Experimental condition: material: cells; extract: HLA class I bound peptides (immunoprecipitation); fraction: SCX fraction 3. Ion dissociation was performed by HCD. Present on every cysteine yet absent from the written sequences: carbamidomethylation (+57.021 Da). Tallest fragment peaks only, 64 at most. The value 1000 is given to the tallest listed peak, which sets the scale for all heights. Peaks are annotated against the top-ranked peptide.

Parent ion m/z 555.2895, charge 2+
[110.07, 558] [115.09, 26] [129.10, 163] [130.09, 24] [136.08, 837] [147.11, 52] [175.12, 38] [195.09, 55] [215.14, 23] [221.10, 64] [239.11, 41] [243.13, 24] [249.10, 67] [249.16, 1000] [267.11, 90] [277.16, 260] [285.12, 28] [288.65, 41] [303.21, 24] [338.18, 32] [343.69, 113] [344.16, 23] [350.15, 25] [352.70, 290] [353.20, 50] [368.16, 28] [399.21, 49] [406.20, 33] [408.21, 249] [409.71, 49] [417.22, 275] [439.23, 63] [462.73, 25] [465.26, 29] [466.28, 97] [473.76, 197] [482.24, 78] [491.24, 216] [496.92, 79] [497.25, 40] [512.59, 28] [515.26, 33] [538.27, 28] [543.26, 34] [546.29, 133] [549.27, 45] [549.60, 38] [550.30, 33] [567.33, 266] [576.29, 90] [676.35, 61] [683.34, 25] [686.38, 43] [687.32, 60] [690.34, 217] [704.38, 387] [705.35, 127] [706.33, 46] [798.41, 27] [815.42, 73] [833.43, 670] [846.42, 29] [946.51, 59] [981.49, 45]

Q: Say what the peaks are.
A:
* 147.11 = y(1)
* 303.21 = y(2)
* 466.28 = y(3)
* 567.33 = y(4)
* 704.38 = y(5)
* 352.70 = y(5)^2+
* 833.43 = y(6)
* 417.22 = y(6)^2+
* 946.51 = y(7)
* 473.76 = y(7)^2+
* 277.16 = b(2)
* 406.20 = b(3)
* 543.26 = b(4)
* 482.24 = b(7)^2+
* 129.10 = y(1)-18
* 130.09 = y(1)-17
* 550.30 = y(4)-17
* 686.38 = y(5)-18
* 343.69 = y(5)-18^2+
* 815.42 = y(6)-18
* 408.21 = y(6)-18^2+
* 249.16 = a(2)
* 515.26 = a(4)
* 546.29 = parent-18^2+
* 215.14 = internal IQ[Deamidated]-28
* 221.10 = internal HT-18
* 239.11 = internal HT
* 243.13 = internal IQ[Deamidated]
* 267.11 = internal Q[Deamidated]H
* 350.15 = internal Q[Deamidated]HT-18
* 368.16 = internal Q[Deamidated]HT
* 110.07 = immonium H
* 136.08 = immonium Y

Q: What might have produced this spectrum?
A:
1. YIQ[Deamidated]HTYRK - 0.99

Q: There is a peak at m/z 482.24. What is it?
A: At m/z 482.24 the ion is b(7)^2+, which denotes the first 7 residues (YIQHTYR), charge 2+.

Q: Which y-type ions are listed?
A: y1, y2, y3, y4, y5, y6 and y7.

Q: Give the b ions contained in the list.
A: b2, b3, b4 and b7.

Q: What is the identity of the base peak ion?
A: m/z 249.16 corresponds to a(2), i.e. the first 2 residues (YI), charge 1+, minus CO.